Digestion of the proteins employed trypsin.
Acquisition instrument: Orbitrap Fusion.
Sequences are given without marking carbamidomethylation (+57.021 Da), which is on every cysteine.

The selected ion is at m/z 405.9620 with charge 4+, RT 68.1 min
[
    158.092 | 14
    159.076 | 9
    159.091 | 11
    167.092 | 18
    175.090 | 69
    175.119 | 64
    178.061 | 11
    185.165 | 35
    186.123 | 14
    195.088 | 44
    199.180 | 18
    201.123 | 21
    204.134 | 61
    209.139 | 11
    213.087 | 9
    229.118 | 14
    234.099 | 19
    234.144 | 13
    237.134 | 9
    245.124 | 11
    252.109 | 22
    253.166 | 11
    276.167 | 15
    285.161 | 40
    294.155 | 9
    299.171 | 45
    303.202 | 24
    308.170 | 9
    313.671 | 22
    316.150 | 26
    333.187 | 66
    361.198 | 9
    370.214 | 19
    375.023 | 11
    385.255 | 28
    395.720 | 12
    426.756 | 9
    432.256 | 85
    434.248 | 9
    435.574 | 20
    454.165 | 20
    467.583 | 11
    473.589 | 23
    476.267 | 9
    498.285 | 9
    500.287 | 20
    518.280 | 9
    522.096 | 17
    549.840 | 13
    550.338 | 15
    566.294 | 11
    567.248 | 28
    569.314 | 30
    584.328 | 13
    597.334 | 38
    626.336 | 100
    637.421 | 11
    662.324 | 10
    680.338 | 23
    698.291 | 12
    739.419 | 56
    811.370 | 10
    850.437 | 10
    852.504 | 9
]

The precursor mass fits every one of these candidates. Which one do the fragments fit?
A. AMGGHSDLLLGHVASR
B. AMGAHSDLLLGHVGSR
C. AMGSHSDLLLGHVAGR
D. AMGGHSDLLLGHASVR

Option A. The b and y ions that match come to 15 for A, 3 for B, 3 for C and 13 for D.

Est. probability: 99%
What each peak is:
y1-NH3 158.092
int AS 159.076
int GH-CO 167.092
a2 175.090
y1 175.119
int GH 195.088
int DL-CO 201.123
int HV-CO 209.139
int DL 229.118
int HV 237.134
y2-NH3 245.124
int GGH 252.109
y5^2 285.161
int GHV 294.155
int LGH 308.170
y6^2 313.671
int SDL 316.150
y3 333.187
y7^2 370.214
y8^2 426.756
y4 432.256
y12^3 435.574
y14^3 473.589
y5 569.314
y11^2 584.328
y6 626.336
b14^2 680.338
y7 739.419
y8 852.504